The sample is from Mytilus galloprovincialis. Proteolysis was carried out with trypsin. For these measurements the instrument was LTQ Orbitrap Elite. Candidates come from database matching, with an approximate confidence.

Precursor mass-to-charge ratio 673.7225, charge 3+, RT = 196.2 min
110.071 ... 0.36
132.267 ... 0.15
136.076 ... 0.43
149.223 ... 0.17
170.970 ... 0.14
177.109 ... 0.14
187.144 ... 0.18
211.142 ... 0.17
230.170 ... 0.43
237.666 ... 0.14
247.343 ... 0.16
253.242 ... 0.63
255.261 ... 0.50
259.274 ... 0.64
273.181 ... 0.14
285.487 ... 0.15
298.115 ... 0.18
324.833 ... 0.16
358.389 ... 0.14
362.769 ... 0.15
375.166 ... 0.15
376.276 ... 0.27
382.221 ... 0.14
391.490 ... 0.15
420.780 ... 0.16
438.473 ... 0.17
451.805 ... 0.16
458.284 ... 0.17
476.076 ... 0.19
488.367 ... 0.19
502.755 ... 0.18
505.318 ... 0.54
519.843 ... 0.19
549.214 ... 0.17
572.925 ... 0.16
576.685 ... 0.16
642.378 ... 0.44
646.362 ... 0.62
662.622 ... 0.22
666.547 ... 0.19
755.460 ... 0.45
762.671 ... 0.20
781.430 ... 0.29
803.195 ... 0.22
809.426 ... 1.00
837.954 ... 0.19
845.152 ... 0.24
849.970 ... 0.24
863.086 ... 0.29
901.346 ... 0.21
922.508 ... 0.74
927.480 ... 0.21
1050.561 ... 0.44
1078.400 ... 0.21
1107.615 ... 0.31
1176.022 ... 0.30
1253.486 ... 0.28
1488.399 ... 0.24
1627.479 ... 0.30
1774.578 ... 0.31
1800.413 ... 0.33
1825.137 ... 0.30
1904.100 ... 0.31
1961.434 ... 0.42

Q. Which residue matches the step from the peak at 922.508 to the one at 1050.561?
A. Difference 128.053, in line with glutamine (Q) (residue mass 128.059).

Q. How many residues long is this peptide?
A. The peptide is 13 residues long.

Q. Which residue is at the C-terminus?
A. Lysine [K].

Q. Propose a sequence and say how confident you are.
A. (+229.16)-DLTSYLQTLLHEK(+229.16) - high, 99%

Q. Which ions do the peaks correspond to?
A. 110.071 [H immonium], 136.076 [Y immonium], 230.170 [whole tag], 376.276 [y1], 458.284 [b2], 505.318 [y2], 642.378 [y3], 646.362 [b4], 755.460 [y4], 781.430 [a5], 809.426 [b5], 922.508 [b6], 1050.561 [b7]

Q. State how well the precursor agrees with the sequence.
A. The mass error is +0.1 ppm, as the calculated m/z is 673.7224.

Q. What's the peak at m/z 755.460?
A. m/z 755.460 is y4: the last 4 residues (LHEK), charge 1+.